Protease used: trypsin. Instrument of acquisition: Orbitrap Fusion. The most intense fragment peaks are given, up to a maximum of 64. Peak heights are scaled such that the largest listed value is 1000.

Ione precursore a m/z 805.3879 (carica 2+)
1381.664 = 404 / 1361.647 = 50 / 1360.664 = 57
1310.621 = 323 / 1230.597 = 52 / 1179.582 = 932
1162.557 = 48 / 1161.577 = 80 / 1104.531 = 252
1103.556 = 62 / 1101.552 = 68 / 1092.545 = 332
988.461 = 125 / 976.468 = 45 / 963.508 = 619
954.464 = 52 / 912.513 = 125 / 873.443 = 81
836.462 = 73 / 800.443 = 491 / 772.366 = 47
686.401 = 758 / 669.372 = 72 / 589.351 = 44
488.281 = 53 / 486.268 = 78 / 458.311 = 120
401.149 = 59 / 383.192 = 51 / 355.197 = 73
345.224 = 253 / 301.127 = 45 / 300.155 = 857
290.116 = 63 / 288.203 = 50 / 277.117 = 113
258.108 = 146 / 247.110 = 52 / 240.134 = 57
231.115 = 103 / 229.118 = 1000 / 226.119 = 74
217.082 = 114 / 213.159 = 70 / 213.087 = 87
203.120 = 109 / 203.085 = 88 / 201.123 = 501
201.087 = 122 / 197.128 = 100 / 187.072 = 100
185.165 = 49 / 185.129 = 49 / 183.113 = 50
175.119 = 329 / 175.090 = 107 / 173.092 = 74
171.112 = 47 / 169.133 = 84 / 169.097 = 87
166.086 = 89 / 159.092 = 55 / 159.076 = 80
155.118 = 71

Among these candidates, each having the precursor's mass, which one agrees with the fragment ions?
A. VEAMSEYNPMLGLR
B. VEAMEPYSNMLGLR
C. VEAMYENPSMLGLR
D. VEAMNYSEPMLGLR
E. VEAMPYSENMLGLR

Answer: A (VEAMSEYNPMLGLR).

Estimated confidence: 0.99
Ions assigned: int(LG) at 171.11, int(EA-CO) at 173.09, int(AM-CO) at 175.09, y1 at 175.12, int(EA) at 201.09, a2 at 201.12, int(AM) at 203.09, int(SE) at 217.08, b2 at 229.12, y2 at 288.20, int(AMS) at 290.12, b3 at 300.16, y3 at 345.22, y4 at 458.31, y5 at 589.35, y6-NH3 at 669.37, y6 at 686.40, y7 at 800.44, y8 at 963.51, y9 at 1092.55, y10-H2O at 1161.58, y10-NH3 at 1162.56, y10 at 1179.58, y11 at 1310.62, y12 at 1381.66